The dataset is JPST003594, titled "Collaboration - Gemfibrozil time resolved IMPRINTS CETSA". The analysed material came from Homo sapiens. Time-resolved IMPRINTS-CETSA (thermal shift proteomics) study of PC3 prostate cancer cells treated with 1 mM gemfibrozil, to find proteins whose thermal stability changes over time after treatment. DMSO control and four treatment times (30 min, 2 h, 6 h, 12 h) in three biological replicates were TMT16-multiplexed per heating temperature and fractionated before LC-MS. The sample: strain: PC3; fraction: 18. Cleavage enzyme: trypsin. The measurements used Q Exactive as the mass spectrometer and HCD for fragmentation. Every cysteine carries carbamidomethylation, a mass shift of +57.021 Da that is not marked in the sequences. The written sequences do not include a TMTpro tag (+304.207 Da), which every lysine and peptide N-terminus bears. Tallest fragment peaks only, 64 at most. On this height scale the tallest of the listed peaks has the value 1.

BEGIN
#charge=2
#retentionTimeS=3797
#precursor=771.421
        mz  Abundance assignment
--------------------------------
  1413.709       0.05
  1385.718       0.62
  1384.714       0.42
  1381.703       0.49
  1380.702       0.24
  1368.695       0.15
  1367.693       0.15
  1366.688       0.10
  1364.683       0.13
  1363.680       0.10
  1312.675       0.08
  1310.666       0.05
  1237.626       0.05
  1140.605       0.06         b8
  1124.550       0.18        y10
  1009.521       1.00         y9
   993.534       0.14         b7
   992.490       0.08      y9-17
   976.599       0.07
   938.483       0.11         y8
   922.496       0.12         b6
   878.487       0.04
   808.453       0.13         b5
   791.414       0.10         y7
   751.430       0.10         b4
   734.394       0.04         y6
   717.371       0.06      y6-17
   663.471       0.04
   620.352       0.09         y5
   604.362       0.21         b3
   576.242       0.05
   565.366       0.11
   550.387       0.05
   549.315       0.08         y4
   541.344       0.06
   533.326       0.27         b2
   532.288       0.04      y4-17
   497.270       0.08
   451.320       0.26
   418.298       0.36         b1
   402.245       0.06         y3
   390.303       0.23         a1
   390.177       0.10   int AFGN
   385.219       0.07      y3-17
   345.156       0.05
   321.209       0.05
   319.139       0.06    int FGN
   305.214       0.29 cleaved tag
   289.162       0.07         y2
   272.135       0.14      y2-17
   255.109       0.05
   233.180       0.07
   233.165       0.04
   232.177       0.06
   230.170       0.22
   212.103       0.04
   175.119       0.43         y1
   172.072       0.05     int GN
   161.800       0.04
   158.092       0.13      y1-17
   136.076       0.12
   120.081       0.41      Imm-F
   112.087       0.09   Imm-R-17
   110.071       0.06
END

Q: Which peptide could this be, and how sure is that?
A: LN[Deamidated]AFGNAFLNR
Estimated probability: 99%

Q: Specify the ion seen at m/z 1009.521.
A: That's y9 at m/z 1009.521, in other words the last 9 residues (AFGNAFLNR), charge 1+.

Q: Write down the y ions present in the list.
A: y1, y2, y3, y4, y5, y6, y7, y8, y9 and y10.